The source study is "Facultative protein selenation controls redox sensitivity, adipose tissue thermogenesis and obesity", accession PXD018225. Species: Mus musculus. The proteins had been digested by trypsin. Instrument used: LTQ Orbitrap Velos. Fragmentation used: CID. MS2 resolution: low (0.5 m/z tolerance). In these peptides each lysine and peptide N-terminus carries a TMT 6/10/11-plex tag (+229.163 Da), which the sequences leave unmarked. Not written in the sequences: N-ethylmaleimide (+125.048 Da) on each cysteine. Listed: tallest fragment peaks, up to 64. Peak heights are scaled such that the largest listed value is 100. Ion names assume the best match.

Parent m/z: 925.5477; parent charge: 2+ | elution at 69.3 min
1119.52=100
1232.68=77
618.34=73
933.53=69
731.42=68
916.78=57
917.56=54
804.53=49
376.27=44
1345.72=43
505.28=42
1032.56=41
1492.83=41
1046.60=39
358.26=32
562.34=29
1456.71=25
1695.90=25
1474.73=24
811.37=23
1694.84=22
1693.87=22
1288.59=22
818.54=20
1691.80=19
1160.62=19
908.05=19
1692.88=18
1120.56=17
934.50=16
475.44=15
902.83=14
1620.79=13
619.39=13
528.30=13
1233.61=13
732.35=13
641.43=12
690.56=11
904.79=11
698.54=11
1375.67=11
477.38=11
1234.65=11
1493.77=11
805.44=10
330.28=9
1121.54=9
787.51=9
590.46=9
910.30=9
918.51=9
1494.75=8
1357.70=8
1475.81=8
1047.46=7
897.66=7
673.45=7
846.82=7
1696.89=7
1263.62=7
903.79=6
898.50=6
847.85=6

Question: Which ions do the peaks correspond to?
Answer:
  376.27 y1 +K
  475.44 y2 +V
  562.34 y3 +S
  690.56 y4 +Q
  804.53 y5 +N
  917.56 y6 +I
  1032.56 y7 +D
  1119.52 y8 +S
  1232.68 y9 +L
  1345.72 y10 +L
  1492.83 y11 +F
  505.28 b2 +QF
  618.34 b3 +L
  731.42 b4 +L
  818.54 b5 +S
  933.53 b6 +D
  1046.60 b7 +I
  1160.62 b8 +N
  1288.59 b9 +Q
  1375.67 b10 +S
  1474.73 b11 +V
  787.51 y5-NH3
  1357.70 b10-H2O
  1456.71 b11-H2O
  330.28 a1
  477.38 a2
  590.46 a3
  358.26 b1 or y1-H2O
  916.78 precursor-H2O++
  619.39 b3 isotope
  732.35 b4 isotope
  805.44 y5 isotope
  918.51 y6 isotope
  934.50 b6 isotope
  1047.46 b7 isotope
  1120.56 y8 isotope
  1233.61 y9 isotope
  1493.77 y11 isotope

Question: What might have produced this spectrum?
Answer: QFLLSDINQSVK (prob. 0.99)

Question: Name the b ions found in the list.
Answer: b2, b3, b4, b5, b6, b7, b8, b9, b10 and b11.